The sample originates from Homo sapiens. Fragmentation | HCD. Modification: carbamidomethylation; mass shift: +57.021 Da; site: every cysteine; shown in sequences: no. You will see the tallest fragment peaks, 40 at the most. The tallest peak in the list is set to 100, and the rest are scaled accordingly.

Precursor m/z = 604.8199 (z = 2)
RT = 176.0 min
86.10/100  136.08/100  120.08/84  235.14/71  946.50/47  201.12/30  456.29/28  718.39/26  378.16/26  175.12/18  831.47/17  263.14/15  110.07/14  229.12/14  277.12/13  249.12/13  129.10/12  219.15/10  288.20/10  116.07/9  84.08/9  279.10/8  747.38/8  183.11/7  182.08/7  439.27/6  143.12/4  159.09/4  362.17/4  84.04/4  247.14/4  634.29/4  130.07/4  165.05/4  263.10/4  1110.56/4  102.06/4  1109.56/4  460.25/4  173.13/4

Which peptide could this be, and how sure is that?
- VYDLDFPALR (very high, 99%)

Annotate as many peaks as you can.
y1: 175.12
y2: 288.20
y4: 456.29
y6: 718.39
y7: 831.47
y8: 946.50
y9: 1109.56
b2: 263.14
b3: 378.16
y4-NH3: 439.27
a2: 235.14
int. DL-CO: 201.12
int. DL: 229.12
int. DF: 263.10
int. YD: 279.10
imm(L/I): 86.10
imm(F): 120.08
imm(Y): 136.08
y9 M+1: 1110.56

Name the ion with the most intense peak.
m/z 86.10: imm(L/I), the immonium ion of leucine or isoleucine.

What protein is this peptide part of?
Rho-associated protein kinase 1 (ROCK1, Q13464), residues 38 to 47.